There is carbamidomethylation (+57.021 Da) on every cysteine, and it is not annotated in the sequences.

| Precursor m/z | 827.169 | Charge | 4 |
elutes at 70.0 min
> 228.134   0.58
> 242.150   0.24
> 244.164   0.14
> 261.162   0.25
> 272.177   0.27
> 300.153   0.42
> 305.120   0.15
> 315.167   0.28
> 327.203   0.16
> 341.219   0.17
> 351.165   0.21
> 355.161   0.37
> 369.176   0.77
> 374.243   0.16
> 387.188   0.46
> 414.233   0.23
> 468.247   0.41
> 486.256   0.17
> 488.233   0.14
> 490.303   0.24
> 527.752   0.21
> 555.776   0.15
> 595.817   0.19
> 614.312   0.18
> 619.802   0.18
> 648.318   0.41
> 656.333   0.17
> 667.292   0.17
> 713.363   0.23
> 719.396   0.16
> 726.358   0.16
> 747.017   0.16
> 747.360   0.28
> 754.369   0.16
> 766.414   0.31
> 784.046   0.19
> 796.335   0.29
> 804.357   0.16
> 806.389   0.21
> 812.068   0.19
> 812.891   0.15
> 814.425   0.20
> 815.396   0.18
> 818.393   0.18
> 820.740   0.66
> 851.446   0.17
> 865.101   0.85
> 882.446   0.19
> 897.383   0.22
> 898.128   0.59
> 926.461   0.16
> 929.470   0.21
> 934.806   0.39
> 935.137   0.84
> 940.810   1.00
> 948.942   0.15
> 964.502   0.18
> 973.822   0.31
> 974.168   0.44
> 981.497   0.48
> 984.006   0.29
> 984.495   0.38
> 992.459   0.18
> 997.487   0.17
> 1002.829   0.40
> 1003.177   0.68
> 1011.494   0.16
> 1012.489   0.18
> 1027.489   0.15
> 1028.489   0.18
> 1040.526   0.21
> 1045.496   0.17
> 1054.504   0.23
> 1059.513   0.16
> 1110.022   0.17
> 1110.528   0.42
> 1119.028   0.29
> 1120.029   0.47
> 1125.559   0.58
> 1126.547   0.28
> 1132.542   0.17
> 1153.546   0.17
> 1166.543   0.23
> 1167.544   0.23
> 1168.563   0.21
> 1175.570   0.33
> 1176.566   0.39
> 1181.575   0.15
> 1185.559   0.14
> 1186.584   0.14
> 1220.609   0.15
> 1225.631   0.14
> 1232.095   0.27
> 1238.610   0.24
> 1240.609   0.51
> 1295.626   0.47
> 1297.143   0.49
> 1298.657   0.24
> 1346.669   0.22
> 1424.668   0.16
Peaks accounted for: [(228.134, "int(VQ)"), (242.150, "int(IQ)"), (300.153, "b3"), (315.167, "int(SVQ)"), (327.203, "int(VQV)"), (341.219, "int(QVI)"), (369.176, "b4-H2O"), (387.188, "b4"), (414.233, "int(SVQV)"), (468.247, "b5-H2O"), (486.256, "b5"), (490.303, "y4"), (555.776, "y9(2+)"), (614.312, "b6"), (619.802, "y11(2+)"), (648.318, "y12(2+)"), (747.017, "y20(3+)"), (766.414, "y6"), (804.357, "y15-NH3(2+)"), (812.891, "y15(2+)"), (865.101, "y23(3+)"), (898.128, "y24(3+)"), (940.810, "y25(3+)"), (973.822, "y26(3+)"), (981.497, "y8"), (1002.829, "y27(3+)"), (1040.526, "y28(3+)"), (1110.528, "y9"), (1120.029, "y20(2+)"), (1167.544, "y21-H2O(2+)"), (1176.566, "y21(2+)"), (1181.575, "y10"), (1220.609, "y11-H2O"), (1232.095, "y22-NH3(2+)"), (1238.610, "y11"), (1240.609, "y22(2+)"), (1295.626, "y12"), (1297.143, "y23(2+)"), (1346.669, "y24(2+)"), (1424.668, "y13")]
ID: ADLSVQVIQLSERLEEAEGGAESQFETNKK
How sure: 99%
Cleavages seen: 18 of 29; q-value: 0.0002; Organism: Psylliodes chrysocephalus; Observed mass: 3304.647 Da

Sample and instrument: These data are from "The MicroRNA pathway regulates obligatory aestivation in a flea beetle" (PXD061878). Origin (species): Psylliodes chrysocephalus. Recorded for this sample: material: whole body, adult females (pool of 4). Digestion protease: trypsin. The measurements used Q Exactive as the mass spectrometer and HCD for fragmentation.